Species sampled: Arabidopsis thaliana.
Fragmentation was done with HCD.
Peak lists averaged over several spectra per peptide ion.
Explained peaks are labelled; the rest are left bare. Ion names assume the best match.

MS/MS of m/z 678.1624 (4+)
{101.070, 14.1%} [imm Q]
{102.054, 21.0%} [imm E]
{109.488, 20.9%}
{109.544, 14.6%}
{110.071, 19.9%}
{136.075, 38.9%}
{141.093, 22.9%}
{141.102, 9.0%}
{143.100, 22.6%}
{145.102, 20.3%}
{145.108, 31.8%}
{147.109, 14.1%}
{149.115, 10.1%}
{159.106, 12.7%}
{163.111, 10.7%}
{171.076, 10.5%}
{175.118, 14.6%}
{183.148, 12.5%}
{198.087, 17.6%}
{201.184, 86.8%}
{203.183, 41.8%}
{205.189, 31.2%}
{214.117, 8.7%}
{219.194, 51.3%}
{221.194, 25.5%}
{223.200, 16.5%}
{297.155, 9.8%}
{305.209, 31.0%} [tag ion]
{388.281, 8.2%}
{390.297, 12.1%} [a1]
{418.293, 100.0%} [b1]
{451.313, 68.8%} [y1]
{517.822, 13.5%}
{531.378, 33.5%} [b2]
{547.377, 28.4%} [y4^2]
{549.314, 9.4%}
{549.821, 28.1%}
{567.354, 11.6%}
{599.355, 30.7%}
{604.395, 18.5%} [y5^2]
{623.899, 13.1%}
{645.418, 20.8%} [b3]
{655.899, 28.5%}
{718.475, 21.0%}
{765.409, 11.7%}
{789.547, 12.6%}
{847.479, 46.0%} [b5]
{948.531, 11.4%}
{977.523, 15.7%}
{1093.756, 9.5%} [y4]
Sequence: [+304.2054]-IINSDEIQSVVNPIK[+304.2054]K[+304.2054] 90%
Formula: C100[13C]21H209N30[15N]3O35
Matched intensity: 34%
Organism: Arabidopsis thaliana